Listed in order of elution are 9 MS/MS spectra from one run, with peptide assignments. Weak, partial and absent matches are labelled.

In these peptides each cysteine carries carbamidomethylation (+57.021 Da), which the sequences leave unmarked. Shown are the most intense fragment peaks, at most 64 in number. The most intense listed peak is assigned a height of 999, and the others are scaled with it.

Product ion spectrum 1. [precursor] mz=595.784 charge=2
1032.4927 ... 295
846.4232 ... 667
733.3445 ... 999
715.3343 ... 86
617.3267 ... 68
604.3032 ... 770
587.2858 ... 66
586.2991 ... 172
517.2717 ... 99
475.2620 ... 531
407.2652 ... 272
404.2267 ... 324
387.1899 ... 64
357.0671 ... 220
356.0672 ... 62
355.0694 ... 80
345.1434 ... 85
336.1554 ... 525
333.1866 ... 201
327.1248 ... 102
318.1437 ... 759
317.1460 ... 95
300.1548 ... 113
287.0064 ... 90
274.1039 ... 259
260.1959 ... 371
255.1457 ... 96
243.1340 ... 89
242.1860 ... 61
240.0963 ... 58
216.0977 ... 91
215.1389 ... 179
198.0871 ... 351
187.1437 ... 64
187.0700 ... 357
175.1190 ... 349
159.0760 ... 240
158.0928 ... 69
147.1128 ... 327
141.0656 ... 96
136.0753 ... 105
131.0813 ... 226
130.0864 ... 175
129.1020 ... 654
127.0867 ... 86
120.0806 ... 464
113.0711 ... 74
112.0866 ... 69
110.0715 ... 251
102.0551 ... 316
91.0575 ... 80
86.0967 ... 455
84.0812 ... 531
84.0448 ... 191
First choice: ASGELEEAAGTR 99%
Matched peaks:
1032.4927 ... 295 = y10
846.4232 ... 667 = y8
733.3445 ... 999 = y7
715.3343 ... 86 = y7-H2O
617.3267 ... 68 = unknown
604.3032 ... 770 = y6
587.2858 ... 66 = unknown
586.2991 ... 172 = y6-H2O
517.2717 ... 99 = unknown
475.2620 ... 531 = y5
407.2652 ... 272 = unknown
404.2267 ... 324 = y4
387.1899 ... 64 = unknown
357.0671 ... 220 = unknown
356.0672 ... 62 = unknown
355.0694 ... 80 = unknown
345.1434 ... 85 = b4
336.1554 ... 525 = unknown
333.1866 ... 201 = y3
327.1248 ... 102 = b4-H2O
318.1437 ... 759 = unknown
317.1460 ... 95 = a4
300.1548 ... 113 = internal-GEL
287.0064 ... 90 = unknown
274.1039 ... 259 = internal-SGE
260.1959 ... 371 = unknown
255.1457 ... 96 = unknown
243.1340 ... 89 = internal-EL
242.1860 ... 61 = unknown
240.0963 ... 58 = unknown
216.0977 ... 91 = b3
215.1389 ... 179 = internal-EL-CO
198.0871 ... 351 = b3-H2O
187.1437 ... 64 = unknown
187.0700 ... 357 = internal-GE
175.1190 ... 349 = y1
159.0760 ... 240 = b2
158.0928 ... 69 = y1-NH3
147.1128 ... 327 = unknown
141.0656 ... 96 = b2-H2O
136.0753 ... 105 = unknown
131.0813 ... 226 = a2
130.0864 ... 175 = unknown
129.1020 ... 654 = unknown
127.0867 ... 86 = unknown
120.0806 ... 464 = unknown
113.0711 ... 74 = unknown
112.0866 ... 69 = R-NH3 immonium
110.0715 ... 251 = unknown
102.0551 ... 316 = E immonium
91.0575 ... 80 = unknown
86.0967 ... 455 = L/I immonium
84.0812 ... 531 = unknown
84.0448 ... 191 = E-H2O immonium

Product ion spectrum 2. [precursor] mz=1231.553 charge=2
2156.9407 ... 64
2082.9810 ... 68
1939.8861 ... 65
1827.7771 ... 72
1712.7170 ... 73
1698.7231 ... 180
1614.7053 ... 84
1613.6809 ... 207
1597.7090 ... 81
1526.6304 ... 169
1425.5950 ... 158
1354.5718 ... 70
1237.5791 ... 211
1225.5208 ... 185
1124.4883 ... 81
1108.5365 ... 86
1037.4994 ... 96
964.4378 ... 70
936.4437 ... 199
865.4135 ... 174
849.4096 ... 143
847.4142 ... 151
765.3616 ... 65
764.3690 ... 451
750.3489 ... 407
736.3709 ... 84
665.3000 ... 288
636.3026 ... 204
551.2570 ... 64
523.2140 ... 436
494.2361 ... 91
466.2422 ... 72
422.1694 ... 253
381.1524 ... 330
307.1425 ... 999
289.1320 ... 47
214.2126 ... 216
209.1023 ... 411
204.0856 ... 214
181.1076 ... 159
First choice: HAGDLGNVTATAETCDVNITDCK 99%
Matched peaks:
2156.9407 ... 64 = unknown
2082.9810 ... 68 = unknown
1939.8861 ... 65 = b19
1827.7771 ... 72 = unknown
1712.7170 ... 73 = unknown
1698.7231 ... 180 = y15
1614.7053 ... 84 = unknown
1613.6809 ... 207 = b16
1597.7090 ... 81 = unknown
1526.6304 ... 169 = y13
1425.5950 ... 158 = y12
1354.5718 ... 70 = y11
1237.5791 ... 211 = b13
1225.5208 ... 185 = y10
1124.4883 ... 81 = unknown
1108.5365 ... 86 = b12
1037.4994 ... 96 = b11
964.4378 ... 70 = y8
936.4437 ... 199 = b10
865.4135 ... 174 = b9
849.4096 ... 143 = y7
847.4142 ... 151 = b9-H2O
765.3616 ... 65 = unknown
764.3690 ... 451 = b8
750.3489 ... 407 = y6
736.3709 ... 84 = a8
665.3000 ... 288 = b7
636.3026 ... 204 = y5
551.2570 ... 64 = b6
523.2140 ... 436 = y4
494.2361 ... 91 = b5
466.2422 ... 72 = a5
422.1694 ... 253 = y3
381.1524 ... 330 = b4
307.1425 ... 999 = y2
289.1320 ... 47 = y2-H2O
214.2126 ... 216 = unknown
209.1023 ... 411 = b2
204.0856 ... 214 = unknown
181.1076 ... 159 = a2

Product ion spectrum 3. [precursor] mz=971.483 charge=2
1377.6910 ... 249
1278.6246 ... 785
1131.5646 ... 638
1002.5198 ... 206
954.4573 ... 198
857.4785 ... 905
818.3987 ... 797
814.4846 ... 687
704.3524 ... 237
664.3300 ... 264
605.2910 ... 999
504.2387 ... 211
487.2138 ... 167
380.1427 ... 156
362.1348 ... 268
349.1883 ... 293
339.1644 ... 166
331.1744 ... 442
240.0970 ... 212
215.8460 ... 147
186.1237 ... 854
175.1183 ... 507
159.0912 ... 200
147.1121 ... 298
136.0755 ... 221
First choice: GKYSEVFEAINVTNNEK 99%
Matched peaks:
1377.6910 ... 249 = y12
1278.6246 ... 785 = y11
1131.5646 ... 638 = y10
1002.5198 ... 206 = y9
954.4573 ... 198 = unknown
857.4785 ... 905 = unknown
818.3987 ... 797 = y7
814.4846 ... 687 = unknown
704.3524 ... 237 = y6
664.3300 ... 264 = b6
605.2910 ... 999 = y5
504.2387 ... 211 = y4
487.2138 ... 167 = y4-NH3
380.1427 ... 156 = internal-YSE
362.1348 ... 268 = internal-YSE-H2O
349.1883 ... 293 = b3
339.1644 ... 166 = unknown
331.1744 ... 442 = b3-H2O
240.0970 ... 212 = unknown
215.8460 ... 147 = unknown
186.1237 ... 854 = b2
175.1183 ... 507 = unknown
159.0912 ... 200 = unknown
147.1121 ... 298 = y1
136.0755 ... 221 = Y immonium

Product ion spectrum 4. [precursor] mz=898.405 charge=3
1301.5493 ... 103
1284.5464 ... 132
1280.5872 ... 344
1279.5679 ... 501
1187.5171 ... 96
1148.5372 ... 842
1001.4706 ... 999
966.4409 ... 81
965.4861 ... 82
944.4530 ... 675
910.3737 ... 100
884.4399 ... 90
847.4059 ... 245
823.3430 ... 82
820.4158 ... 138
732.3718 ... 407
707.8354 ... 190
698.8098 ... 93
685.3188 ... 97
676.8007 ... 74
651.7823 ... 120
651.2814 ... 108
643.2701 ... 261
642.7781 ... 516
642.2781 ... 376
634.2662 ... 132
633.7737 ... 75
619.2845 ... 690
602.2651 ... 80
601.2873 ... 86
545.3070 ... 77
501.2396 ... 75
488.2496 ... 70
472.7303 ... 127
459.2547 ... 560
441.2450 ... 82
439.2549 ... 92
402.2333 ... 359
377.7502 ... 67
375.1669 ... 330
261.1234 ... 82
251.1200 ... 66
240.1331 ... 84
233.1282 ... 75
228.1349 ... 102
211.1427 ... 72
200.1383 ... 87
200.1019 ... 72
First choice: QKEMHGESPYNIMFGPDICGPGTK 90%
Matched peaks:
1301.5493 ... 103 = b11
1284.5464 ... 132 = b11-NH3
1280.5872 ... 344 = unknown
1279.5679 ... 501 = y12
1187.5171 ... 96 = b10
1148.5372 ... 842 = y11
1001.4706 ... 999 = y10
966.4409 ... 81 = unknown
965.4861 ... 82 = unknown
944.4530 ... 675 = y9
910.3737 ... 100 = b8-NH3
884.4399 ... 90 = unknown
847.4059 ... 245 = y8
823.3430 ... 82 = b7-NH3
820.4158 ... 138 = unknown
732.3718 ... 407 = y7
707.8354 ... 190 = b12^2
698.8098 ... 93 = b12-H2O^2
685.3188 ... 97 = unknown
676.8007 ... 74 = unknown
651.7823 ... 120 = b11^2 13C
651.2814 ... 108 = b11^2
643.2701 ... 261 = unknown
642.7781 ... 516 = b11-NH3^2
642.2781 ... 376 = b11-H2O^2
634.2662 ... 132 = unknown
633.7737 ... 75 = unknown
619.2845 ... 690 = y6
602.2651 ... 80 = y6-NH3
601.2873 ... 86 = unknown
545.3070 ... 77 = unknown
501.2396 ... 75 = y10^2
488.2496 ... 70 = internal-PYNI
472.7303 ... 127 = y9^2
459.2547 ... 560 = y5
441.2450 ... 82 = y5-H2O
439.2549 ... 92 = unknown
402.2333 ... 359 = y4
377.7502 ... 67 = unknown
375.1669 ... 330 = internal-PYN
261.1234 ... 82 = internal-PY
251.1200 ... 66 = unknown
240.1331 ... 84 = b2-NH3
233.1282 ... 75 = internal-PY-CO
228.1349 ... 102 = internal-NI
211.1427 ... 72 = unknown
200.1383 ... 87 = internal-NI-CO
200.1019 ... 72 = unknown

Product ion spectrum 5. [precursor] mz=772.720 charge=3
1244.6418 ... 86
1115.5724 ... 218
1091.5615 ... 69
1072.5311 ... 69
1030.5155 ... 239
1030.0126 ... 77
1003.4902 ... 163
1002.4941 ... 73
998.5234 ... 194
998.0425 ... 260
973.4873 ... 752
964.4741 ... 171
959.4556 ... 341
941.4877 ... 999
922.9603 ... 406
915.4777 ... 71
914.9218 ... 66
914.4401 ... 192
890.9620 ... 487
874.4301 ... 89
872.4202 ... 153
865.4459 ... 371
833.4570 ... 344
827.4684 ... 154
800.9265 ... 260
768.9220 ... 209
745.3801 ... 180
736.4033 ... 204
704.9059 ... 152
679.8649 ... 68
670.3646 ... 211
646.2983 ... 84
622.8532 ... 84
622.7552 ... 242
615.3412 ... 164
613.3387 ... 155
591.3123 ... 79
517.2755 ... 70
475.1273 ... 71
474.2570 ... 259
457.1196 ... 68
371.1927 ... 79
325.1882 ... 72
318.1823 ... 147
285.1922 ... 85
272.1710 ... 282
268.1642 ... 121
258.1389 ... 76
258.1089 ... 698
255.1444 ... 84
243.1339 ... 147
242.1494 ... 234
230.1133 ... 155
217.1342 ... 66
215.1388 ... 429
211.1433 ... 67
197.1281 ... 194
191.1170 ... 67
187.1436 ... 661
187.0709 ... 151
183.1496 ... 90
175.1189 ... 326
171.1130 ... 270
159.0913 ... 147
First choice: AGELTDEEIERVM[+15.9949]TIVQNPR 99%
Matched peaks:
1244.6418 ... 86 = unknown
1115.5724 ... 218 = unknown
1091.5615 ... 69 = unknown
1072.5311 ... 69 = unknown
1030.5155 ... 239 = unknown
1030.0126 ... 77 = y17^2
1003.4902 ... 163 = unknown
1002.4941 ... 73 = unknown
998.5234 ... 194 = unknown
998.0425 ... 260 = unknown
973.4873 ... 752 = y16^2
964.4741 ... 171 = y16-H2O^2
959.4556 ... 341 = unknown
941.4877 ... 999 = y16-CH4SO^2
922.9603 ... 406 = y15^2
915.4777 ... 71 = unknown
914.9218 ... 66 = unknown
914.4401 ... 192 = y15-NH3^2
890.9620 ... 487 = y15-CH4SO^2
874.4301 ... 89 = unknown
872.4202 ... 153 = unknown
865.4459 ... 371 = y14^2
833.4570 ... 344 = unknown
827.4684 ... 154 = y7
800.9265 ... 260 = y13^2
768.9220 ... 209 = y13-CH4SO^2
745.3801 ... 180 = unknown
736.4033 ... 204 = y12^2
704.9059 ... 152 = unknown
679.8649 ... 68 = y11^2
670.3646 ... 211 = unknown
646.2983 ... 84 = unknown
622.8532 ... 84 = unknown
622.7552 ... 242 = unknown
615.3412 ... 164 = y10^2
613.3387 ... 155 = y5
591.3123 ... 79 = unknown
517.2755 ... 70 = unknown
475.1273 ... 71 = unknown
474.2570 ... 259 = unknown
457.1196 ... 68 = unknown
371.1927 ... 79 = b4
325.1882 ... 72 = unknown
318.1823 ... 147 = unknown
285.1922 ... 85 = unknown
272.1710 ... 282 = y2
268.1642 ... 121 = unknown
258.1389 ... 76 = unknown
258.1089 ... 698 = b3
255.1444 ... 84 = y2-NH3
243.1339 ... 147 = unknown
242.1494 ... 234 = unknown
230.1133 ... 155 = a3
217.1342 ... 66 = unknown
215.1388 ... 429 = unknown
211.1433 ... 67 = unknown
197.1281 ... 194 = unknown
191.1170 ... 67 = unknown
187.1436 ... 661 = unknown
187.0709 ... 151 = unknown
183.1496 ... 90 = unknown
175.1189 ... 326 = y1
171.1130 ... 270 = unknown
159.0913 ... 147 = unknown

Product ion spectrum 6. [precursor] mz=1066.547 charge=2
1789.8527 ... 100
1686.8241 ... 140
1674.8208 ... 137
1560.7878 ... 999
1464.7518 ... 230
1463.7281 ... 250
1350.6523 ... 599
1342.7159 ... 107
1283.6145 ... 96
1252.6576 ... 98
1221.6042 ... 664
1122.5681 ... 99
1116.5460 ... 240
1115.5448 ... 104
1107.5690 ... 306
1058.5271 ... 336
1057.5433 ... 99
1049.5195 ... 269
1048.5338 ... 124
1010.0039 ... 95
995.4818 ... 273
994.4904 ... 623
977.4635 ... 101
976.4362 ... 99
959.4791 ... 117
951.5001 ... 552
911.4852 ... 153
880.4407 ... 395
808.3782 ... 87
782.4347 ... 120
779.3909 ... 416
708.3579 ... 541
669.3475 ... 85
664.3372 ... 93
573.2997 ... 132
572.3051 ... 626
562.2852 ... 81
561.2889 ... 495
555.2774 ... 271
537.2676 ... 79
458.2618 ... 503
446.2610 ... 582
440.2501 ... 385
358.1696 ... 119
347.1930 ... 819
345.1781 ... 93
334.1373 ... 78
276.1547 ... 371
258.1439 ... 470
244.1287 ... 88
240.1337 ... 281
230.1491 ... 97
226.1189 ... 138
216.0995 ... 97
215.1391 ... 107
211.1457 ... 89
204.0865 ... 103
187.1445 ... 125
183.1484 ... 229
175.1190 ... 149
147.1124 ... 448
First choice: LTKDNPIENLNTAFDVAEK 99%
Matched peaks:
1789.8527 ... 100 = y16
1686.8241 ... 140 = b15
1674.8208 ... 137 = y15
1560.7878 ... 999 = y14
1464.7518 ... 230 = unknown
1463.7281 ... 250 = y13
1350.6523 ... 599 = y12
1342.7159 ... 107 = unknown
1283.6145 ... 96 = unknown
1252.6576 ... 98 = b11
1221.6042 ... 664 = y11
1122.5681 ... 99 = unknown
1116.5460 ... 240 = unknown
1115.5448 ... 104 = unknown
1107.5690 ... 306 = y10
1058.5271 ... 336 = unknown
1057.5433 ... 99 = prec-H2O^2
1049.5195 ... 269 = unknown
1048.5338 ... 124 = unknown
1010.0039 ... 95 = y18^2
995.4818 ... 273 = unknown
994.4904 ... 623 = y9
977.4635 ... 101 = y9-NH3
976.4362 ... 99 = unknown
959.4791 ... 117 = y17^2
951.5001 ... 552 = unknown
911.4852 ... 153 = b8
880.4407 ... 395 = y8
808.3782 ... 87 = unknown
782.4347 ... 120 = b7
779.3909 ... 416 = y7
708.3579 ... 541 = y6
669.3475 ... 85 = b6
664.3372 ... 93 = unknown
573.2997 ... 132 = unknown
572.3051 ... 626 = b5
562.2852 ... 81 = unknown
561.2889 ... 495 = y5
555.2774 ... 271 = b5-NH3
537.2676 ... 79 = unknown
458.2618 ... 503 = b4
446.2610 ... 582 = y4
440.2501 ... 385 = b4-H2O
358.1696 ... 119 = internal-KDN
347.1930 ... 819 = y3
345.1781 ... 93 = internal-TKD
334.1373 ... 78 = internal-AFD
276.1547 ... 371 = y2
258.1439 ... 470 = y2-H2O
244.1287 ... 88 = internal-KD
240.1337 ... 281 = unknown
230.1491 ... 97 = internal-TK
226.1189 ... 138 = unknown
216.0995 ... 97 = internal-NT
215.1391 ... 107 = b2
211.1457 ... 89 = internal-PI
204.0865 ... 103 = unknown
187.1445 ... 125 = a2
183.1484 ... 229 = internal-PI-CO
175.1190 ... 149 = unknown
147.1124 ... 448 = y1

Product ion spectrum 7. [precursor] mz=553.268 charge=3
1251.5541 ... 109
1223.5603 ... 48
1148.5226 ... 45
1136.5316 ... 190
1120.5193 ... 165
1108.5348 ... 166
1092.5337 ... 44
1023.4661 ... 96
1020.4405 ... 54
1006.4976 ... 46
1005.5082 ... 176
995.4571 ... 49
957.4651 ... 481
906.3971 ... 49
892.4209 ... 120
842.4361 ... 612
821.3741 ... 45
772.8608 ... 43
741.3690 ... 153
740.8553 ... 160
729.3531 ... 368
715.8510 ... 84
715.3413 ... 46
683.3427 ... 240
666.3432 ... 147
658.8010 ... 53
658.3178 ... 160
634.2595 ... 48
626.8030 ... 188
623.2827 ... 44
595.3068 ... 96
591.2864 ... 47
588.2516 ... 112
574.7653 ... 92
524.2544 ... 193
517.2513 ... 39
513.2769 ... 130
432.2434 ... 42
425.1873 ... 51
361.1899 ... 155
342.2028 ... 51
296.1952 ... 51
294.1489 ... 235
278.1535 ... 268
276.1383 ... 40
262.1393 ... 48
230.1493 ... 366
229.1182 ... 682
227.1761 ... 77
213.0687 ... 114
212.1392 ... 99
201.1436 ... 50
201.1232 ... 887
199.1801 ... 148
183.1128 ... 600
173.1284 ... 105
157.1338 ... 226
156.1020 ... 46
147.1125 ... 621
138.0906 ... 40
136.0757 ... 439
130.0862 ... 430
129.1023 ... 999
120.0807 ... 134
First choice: LDLAGRDLTDYMM[+15.9949]K 80% or LDLAGRDLTDYM[+15.9949]MK 20%
Too few site-determining ions to place the modification firmly.
Matched peaks (first sequence):
1251.5541 ... 109 = unknown
1223.5603 ... 48 = unknown
1148.5226 ... 45 = unknown
1136.5316 ... 190 = unknown
1120.5193 ... 165 = unknown
1108.5348 ... 166 = unknown
1092.5337 ... 44 = unknown
1023.4661 ... 96 = unknown
1020.4405 ... 54 = unknown
1006.4976 ... 46 = unknown
1005.5082 ... 176 = unknown
995.4571 ... 49 = unknown
957.4651 ... 481 = unknown
906.3971 ... 49 = unknown
892.4209 ... 120 = unknown
842.4361 ... 612 = unknown
821.3741 ... 45 = unknown
772.8608 ... 43 = y13^2
741.3690 ... 153 = unknown
740.8553 ... 160 = y13-CH4SO^2
729.3531 ... 368 = unknown
715.8510 ... 84 = unknown
715.3413 ... 46 = y12^2
683.3427 ... 240 = y12-CH4SO^2
666.3432 ... 147 = unknown
658.8010 ... 53 = y11^2
658.3178 ... 160 = unknown
634.2595 ... 48 = unknown
626.8030 ... 188 = y11-CH4SO^2
623.2827 ... 44 = y10^2
595.3068 ... 96 = unknown
591.2864 ... 47 = y10-CH4SO^2
588.2516 ... 112 = y4
574.7653 ... 92 = unknown
524.2544 ... 193 = y4-CH4SO
517.2513 ... 39 = unknown
513.2769 ... 130 = unknown
432.2434 ... 42 = unknown
425.1873 ... 51 = y3
361.1899 ... 155 = y3-CH4SO
342.2028 ... 51 = b3
296.1952 ... 51 = unknown
294.1489 ... 235 = y2
278.1535 ... 268 = unknown
276.1383 ... 40 = y2-H2O
262.1393 ... 48 = unknown
230.1493 ... 366 = y2-CH4SO
229.1182 ... 682 = b2
227.1761 ... 77 = unknown
213.0687 ... 114 = unknown
212.1392 ... 99 = unknown
201.1436 ... 50 = unknown
201.1232 ... 887 = a2
199.1801 ... 148 = unknown
183.1128 ... 600 = unknown
173.1284 ... 105 = unknown
157.1338 ... 226 = unknown
156.1020 ... 46 = unknown
147.1125 ... 621 = y1
138.0906 ... 40 = unknown
136.0757 ... 439 = Y immonium
130.0862 ... 430 = y1-NH3
129.1023 ... 999 = y1-H2O
120.0807 ... 134 = unknown

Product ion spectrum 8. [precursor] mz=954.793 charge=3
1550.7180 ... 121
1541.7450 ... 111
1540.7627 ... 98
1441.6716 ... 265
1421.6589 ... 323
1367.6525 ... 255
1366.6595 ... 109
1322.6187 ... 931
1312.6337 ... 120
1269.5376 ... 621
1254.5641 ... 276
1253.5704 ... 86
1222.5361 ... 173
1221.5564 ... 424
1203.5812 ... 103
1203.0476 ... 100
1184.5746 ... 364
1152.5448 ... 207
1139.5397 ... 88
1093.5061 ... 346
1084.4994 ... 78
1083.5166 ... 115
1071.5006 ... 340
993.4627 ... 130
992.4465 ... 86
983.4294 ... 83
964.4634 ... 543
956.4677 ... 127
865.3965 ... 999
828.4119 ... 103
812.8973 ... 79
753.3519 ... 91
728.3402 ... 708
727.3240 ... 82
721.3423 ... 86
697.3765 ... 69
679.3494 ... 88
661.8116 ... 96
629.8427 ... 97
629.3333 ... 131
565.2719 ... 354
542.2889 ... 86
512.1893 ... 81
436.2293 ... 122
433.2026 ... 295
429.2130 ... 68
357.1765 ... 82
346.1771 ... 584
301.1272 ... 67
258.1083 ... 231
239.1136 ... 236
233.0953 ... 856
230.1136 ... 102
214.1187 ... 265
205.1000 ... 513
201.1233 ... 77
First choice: TMLITHMQDLQEVTQEVHYENFR 99%
Matched peaks:
1550.7180 ... 121 = y12
1541.7450 ... 111 = unknown
1540.7627 ... 98 = b13
1441.6716 ... 265 = b12
1421.6589 ... 323 = y11
1367.6525 ... 255 = unknown
1366.6595 ... 109 = unknown
1322.6187 ... 931 = y10
1312.6337 ... 120 = b11
1269.5376 ... 621 = unknown
1254.5641 ... 276 = unknown
1253.5704 ... 86 = unknown
1222.5361 ... 173 = unknown
1221.5564 ... 424 = y9
1203.5812 ... 103 = unknown
1203.0476 ... 100 = unknown
1184.5746 ... 364 = b10
1152.5448 ... 207 = unknown
1139.5397 ... 88 = unknown
1093.5061 ... 346 = y8
1084.4994 ... 78 = unknown
1083.5166 ... 115 = y17^2
1071.5006 ... 340 = b9
993.4627 ... 130 = unknown
992.4465 ... 86 = unknown
983.4294 ... 83 = unknown
964.4634 ... 543 = y7
956.4677 ... 127 = b8
865.3965 ... 999 = y6
828.4119 ... 103 = b7
812.8973 ... 79 = b14-NH3^2
753.3519 ... 91 = unknown
728.3402 ... 708 = y5
727.3240 ... 82 = unknown
721.3423 ... 86 = b12^2
697.3765 ... 69 = b6
679.3494 ... 88 = b6-H2O
661.8116 ... 96 = y10^2
629.8427 ... 97 = unknown
629.3333 ... 131 = unknown
565.2719 ... 354 = y4
542.2889 ... 86 = unknown
512.1893 ... 81 = internal-HMQD
436.2293 ... 122 = y3
433.2026 ... 295 = y6^2
429.2130 ... 68 = unknown
357.1765 ... 82 = internal-QDL
346.1771 ... 584 = b3
301.1272 ... 67 = internal-HY
258.1083 ... 231 = internal-QE
239.1136 ... 236 = internal-TH
233.0953 ... 856 = b2
230.1136 ... 102 = internal-TQ
214.1187 ... 265 = unknown
205.1000 ... 513 = a2
201.1233 ... 77 = internal-VT

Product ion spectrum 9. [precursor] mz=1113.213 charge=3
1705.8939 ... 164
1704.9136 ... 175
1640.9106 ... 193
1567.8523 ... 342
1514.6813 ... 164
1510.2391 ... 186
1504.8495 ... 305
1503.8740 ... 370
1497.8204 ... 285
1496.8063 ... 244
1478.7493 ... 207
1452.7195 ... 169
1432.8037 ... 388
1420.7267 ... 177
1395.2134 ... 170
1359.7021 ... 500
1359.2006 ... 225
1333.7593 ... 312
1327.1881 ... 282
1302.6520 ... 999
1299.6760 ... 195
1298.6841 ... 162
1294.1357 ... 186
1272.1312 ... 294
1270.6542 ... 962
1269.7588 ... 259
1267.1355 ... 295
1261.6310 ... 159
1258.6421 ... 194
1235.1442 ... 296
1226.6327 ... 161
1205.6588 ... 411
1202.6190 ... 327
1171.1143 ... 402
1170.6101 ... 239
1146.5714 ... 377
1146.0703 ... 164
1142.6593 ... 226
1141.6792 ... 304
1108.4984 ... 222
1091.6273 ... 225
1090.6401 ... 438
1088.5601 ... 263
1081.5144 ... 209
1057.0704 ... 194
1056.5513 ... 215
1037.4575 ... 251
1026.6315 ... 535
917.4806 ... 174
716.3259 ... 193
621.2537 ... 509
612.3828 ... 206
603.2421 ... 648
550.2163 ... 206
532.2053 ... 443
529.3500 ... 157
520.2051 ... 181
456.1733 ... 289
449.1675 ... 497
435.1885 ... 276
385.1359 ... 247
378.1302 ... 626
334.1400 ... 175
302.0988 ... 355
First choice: TAFDDAIAELDNLDEHAYKDSTLIM[+15.9949]QLLR 99%
Matched peaks:
1705.8939 ... 164 = unknown
1704.9136 ... 175 = y14
1640.9106 ... 193 = y14-CH4SO
1567.8523 ... 342 = y13
1514.6813 ... 164 = unknown
1510.2391 ... 186 = unknown
1504.8495 ... 305 = unknown
1503.8740 ... 370 = unknown
1497.8204 ... 285 = y12 13C
1496.8063 ... 244 = y12
1478.7493 ... 207 = unknown
1452.7195 ... 169 = unknown
1432.8037 ... 388 = unknown
1420.7267 ... 177 = unknown
1395.2134 ... 170 = unknown
1359.7021 ... 500 = y23^2 13C
1359.2006 ... 225 = y23^2
1333.7593 ... 312 = y11
1327.1881 ... 282 = unknown
1302.6520 ... 999 = y22^2
1299.6760 ... 195 = unknown
1298.6841 ... 162 = unknown
1294.1357 ... 186 = y22-NH3^2
1272.1312 ... 294 = unknown
1270.6542 ... 962 = y22-CH4SO^2
1269.7588 ... 259 = y11-CH4SO
1267.1355 ... 295 = y21^2
1261.6310 ... 159 = unknown
1258.6421 ... 194 = unknown
1235.1442 ... 296 = y21-CH4SO^2
1226.6327 ... 161 = unknown
1205.6588 ... 411 = y10
1202.6190 ... 327 = y20^2
1171.1143 ... 402 = y20-CH4SO^2 13C
1170.6101 ... 239 = y20-CH4SO^2
1146.5714 ... 377 = y19^2 13C
1146.0703 ... 164 = y19^2
1142.6593 ... 226 = unknown
1141.6792 ... 304 = unknown
1108.4984 ... 222 = unknown
1091.6273 ... 225 = unknown
1090.6401 ... 438 = y9
1088.5601 ... 263 = y18^2
1081.5144 ... 209 = unknown
1057.0704 ... 194 = unknown
1056.5513 ... 215 = unknown
1037.4575 ... 251 = unknown
1026.6315 ... 535 = y9-CH4SO
917.4806 ... 174 = y15^2
716.3259 ... 193 = b7-H2O
621.2537 ... 509 = b6
612.3828 ... 206 = y5-CH4SO
603.2421 ... 648 = b6-H2O
550.2163 ... 206 = b5
532.2053 ... 443 = b5-H2O
529.3500 ... 157 = y4
520.2051 ... 181 = unknown
456.1733 ... 289 = unknown
449.1675 ... 497 = internal-AFDD
435.1885 ... 276 = b4
385.1359 ... 247 = unknown
378.1302 ... 626 = internal-FDD
334.1400 ... 175 = internal-AFD
302.0988 ... 355 = internal-DDA

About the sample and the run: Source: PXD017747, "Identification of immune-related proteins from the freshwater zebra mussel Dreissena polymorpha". Species: Dreissena polymorpha. Protein cleavage by trypsin. MS instrument: Q Exactive HF.